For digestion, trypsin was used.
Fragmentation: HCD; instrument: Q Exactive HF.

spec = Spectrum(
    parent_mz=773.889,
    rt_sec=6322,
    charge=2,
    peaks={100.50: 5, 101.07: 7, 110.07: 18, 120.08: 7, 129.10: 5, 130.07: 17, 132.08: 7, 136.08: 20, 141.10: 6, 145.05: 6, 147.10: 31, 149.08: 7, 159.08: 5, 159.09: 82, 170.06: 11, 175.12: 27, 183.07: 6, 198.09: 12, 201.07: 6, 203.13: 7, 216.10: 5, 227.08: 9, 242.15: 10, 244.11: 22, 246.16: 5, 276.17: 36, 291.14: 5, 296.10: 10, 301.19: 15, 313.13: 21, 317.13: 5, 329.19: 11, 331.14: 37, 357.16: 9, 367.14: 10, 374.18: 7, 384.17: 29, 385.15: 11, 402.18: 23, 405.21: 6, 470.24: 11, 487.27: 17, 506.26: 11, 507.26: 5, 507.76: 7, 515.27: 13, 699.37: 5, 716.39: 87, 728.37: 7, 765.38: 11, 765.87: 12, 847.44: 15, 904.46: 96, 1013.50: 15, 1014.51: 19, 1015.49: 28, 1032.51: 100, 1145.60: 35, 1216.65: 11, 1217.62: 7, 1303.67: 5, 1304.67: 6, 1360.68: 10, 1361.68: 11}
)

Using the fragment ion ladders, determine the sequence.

The neutral mass is 1545.763 Da for the 2+ precursor at m/z 773.889.

y ions in order from the C-terminus, measured from water plus a proton (19.018):
y1 175.12: +156.10 = R
y2 276.17: +101.05 = T
y3 405.21: +129.04 = E
y4 506.26: +101.05 = T
y6 716.39: +210.13 = a gap that may be L/I + P (this step gives no order)
y7 847.44: +131.05 = M
y8 904.46: +57.02 = G
y9 1032.51: +128.05 = Q
y10 1145.60: +113.09 = L/I
y11 1216.65: +71.05 = A
y12 1303.67: +87.02 = S
y13 1360.68: +57.01 = G
Beyond the last y ion, up to the whole peptide (MH+): 186.09 = W

b ions: N-terminus first, starting mass one proton (1.007):
b2 244.11: +243.10 = a gap that may be D + K, or D + Q, or E + N, or G + W (this step gives no order)
b3 331.14: +87.03 = S
b4 402.18: +71.04 = A
b5 515.27: +113.09 = L/I

Putting the steps together: WGSALQGM[210.13]TETR. This is not a full sequence. Read L as L or I.

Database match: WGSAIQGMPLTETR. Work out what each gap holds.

PL accounts for the 210.13 gap (calc. 210.137).
The whole peptide comes to 1545.761 Da, against 1545.763 measured.

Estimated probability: 99%
Explained peaks: [(101.07, "immonium Q"), (159.08, "int(SA)"), (159.09, "immonium W"), (175.12, "y1"), (198.09, "int(GSA-H2O)"), (216.10, "int(GSA)"), (242.15, "int(IQ)"), (244.11, "b2"), (276.17, "y2"), (313.13, "b3-H2O"), (317.13, "int(QGM)"), (331.14, "b3"), (374.18, "a4"), (384.17, "b4-H2O"), (402.18, "b4"), (405.21, "y3"), (487.27, "a5"), (506.26, "y4"), (507.76, "y9-H2O^2+"), (515.27, "b5"), (699.37, "y6-NH3"), (716.39, "y6"), (847.44, "y7"), (904.46, "y8"), (1014.51, "y9-H2O"), (1015.49, "y9-NH3"), (1032.51, "y9"), (1145.60, "y10"), (1216.65, "y11"), (1303.67, "y12"), (1304.67, "y12 isotope"), (1360.68, "y13"), (1361.68, "y13 isotope")]